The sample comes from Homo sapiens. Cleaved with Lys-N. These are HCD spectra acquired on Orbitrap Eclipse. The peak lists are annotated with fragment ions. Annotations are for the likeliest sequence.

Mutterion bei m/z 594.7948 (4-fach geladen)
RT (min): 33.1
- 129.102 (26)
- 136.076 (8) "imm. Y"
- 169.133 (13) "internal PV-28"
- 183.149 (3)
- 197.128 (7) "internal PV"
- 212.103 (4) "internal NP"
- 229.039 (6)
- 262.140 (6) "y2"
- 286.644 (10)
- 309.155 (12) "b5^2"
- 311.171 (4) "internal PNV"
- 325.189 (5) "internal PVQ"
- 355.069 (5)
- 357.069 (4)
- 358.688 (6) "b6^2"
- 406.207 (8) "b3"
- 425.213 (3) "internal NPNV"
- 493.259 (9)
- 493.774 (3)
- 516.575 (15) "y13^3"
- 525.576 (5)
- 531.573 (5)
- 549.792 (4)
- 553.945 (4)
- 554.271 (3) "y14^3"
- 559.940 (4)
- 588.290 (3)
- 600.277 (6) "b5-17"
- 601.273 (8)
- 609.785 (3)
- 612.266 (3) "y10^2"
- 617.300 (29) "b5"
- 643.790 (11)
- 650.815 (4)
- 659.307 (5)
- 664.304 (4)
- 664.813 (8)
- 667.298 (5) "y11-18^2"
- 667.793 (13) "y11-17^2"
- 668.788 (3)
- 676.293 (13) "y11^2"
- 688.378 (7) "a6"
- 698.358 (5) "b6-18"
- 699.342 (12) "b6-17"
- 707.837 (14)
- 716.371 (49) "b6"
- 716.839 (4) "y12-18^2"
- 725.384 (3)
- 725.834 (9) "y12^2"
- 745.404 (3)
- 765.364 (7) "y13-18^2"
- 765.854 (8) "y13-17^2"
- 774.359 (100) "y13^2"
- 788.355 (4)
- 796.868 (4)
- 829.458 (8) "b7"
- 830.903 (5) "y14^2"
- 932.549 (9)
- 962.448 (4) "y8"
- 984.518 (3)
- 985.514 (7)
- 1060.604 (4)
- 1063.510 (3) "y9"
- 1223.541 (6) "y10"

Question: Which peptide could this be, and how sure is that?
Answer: KYNPNVLPVQC[Carbamidomethyl]TGKRDEDKD
Estimated probability: 99%
Not ruled out: none close

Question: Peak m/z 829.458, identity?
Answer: m/z 829.458 is identified as b7, representing the first 7 residues (KYNPNVL), charge 1+.

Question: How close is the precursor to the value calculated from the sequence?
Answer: -1.6 ppm, based on a calculated m/z of 594.7958.

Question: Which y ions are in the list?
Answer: y2, y8, y9, y10, y11, y12, y13 and y14.

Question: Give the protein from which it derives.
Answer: Sodium/potassium-transporting ATPase subunit beta-1 (ATP1B1, P05026), residues 203 to 222.